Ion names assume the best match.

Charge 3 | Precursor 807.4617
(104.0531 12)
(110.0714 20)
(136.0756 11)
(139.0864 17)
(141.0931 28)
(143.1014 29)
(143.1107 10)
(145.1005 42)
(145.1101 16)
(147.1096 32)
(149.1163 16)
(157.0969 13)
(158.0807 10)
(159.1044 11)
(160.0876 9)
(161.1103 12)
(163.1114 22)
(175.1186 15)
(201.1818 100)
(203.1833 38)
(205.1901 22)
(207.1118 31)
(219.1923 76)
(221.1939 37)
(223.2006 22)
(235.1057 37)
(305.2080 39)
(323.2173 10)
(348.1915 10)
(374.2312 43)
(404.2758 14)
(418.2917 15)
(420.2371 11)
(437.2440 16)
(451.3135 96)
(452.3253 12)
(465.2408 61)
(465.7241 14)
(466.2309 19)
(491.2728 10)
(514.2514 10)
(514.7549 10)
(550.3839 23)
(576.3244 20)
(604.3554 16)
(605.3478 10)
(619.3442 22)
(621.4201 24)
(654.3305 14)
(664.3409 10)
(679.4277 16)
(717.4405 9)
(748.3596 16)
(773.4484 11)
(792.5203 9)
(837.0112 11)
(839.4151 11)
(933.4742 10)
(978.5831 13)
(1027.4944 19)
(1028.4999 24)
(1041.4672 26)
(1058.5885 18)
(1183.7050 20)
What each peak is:
y1+ 451.3135
y2+ 550.3839
y3+ 679.4277
y4+ 792.5203
y7+ 1183.7050
y9++ 837.0112
y12++ 978.5831
b1+ 465.2408
b4+ 748.3596
b6++ 619.3442
a1+ 437.2440
a3+ 605.3478
internal PADGK(itraq8) 773.4484
Suggested sequence: (itraq8)-C(cam)PADGK(itraq8)PFFIEVK(itraq8) (confidence 0.99)
Modified residues: an iTRAQ 8-plex tag on the N-terminus, carbamidomethylation on C1, an iTRAQ 8-plex tag on K6 and an iTRAQ 8-plex tag on K13; Calculated monoisotopic mass: 2419.3702 Da; Error: -2.8 ppm; Observed mass: 2419.363 Da; Residues the ladder does not order: P2-D4, G5-K6, P7-F9

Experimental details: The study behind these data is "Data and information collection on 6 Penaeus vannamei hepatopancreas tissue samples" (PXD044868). Source organism: Penaeus vannamei. Sample details: material: hepatopancreas; treatment: white spot syndrome virus infection; time: 12 h post infection. The digestion used trypsin. Tandem mass spectra were obtained on Q Exactive HF.